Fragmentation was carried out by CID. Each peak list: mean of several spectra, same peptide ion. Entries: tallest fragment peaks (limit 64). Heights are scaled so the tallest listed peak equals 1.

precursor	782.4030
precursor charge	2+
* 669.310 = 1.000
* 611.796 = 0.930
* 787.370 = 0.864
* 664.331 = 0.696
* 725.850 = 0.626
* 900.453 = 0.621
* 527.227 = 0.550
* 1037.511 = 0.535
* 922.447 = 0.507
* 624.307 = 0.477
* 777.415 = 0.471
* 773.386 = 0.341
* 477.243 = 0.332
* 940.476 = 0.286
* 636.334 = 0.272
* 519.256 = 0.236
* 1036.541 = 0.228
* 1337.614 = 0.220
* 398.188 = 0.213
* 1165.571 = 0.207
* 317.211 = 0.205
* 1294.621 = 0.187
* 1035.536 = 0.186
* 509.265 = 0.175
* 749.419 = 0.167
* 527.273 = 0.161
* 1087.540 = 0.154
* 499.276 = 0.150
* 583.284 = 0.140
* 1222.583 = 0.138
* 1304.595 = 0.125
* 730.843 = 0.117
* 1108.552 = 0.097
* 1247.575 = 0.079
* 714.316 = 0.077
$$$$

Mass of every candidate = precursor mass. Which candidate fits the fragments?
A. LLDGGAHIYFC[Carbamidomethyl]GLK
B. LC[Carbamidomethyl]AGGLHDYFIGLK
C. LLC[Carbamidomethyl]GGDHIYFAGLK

It's A: LLDGGAHIYFC[Carbamidomethyl]GLK.

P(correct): 99%
Identified fragments:
ion	m/z
y3	317.211
y4	477.243
a6	499.276
b6-H2O	509.265
y8++	519.256
b6	527.273
y10++	583.284
y11++	611.796
y5	624.307
a7	636.334
b7	664.331
y12++	669.310
y13++	725.850
a8	749.419
parent-H2O++	773.386
b8	777.415
y6	787.370
y7	900.453
b9	940.476
y8	1037.511
b10	1087.540
y9	1108.552
y10	1165.571
y11	1222.583
b11	1247.575
b12	1304.595
y12	1337.614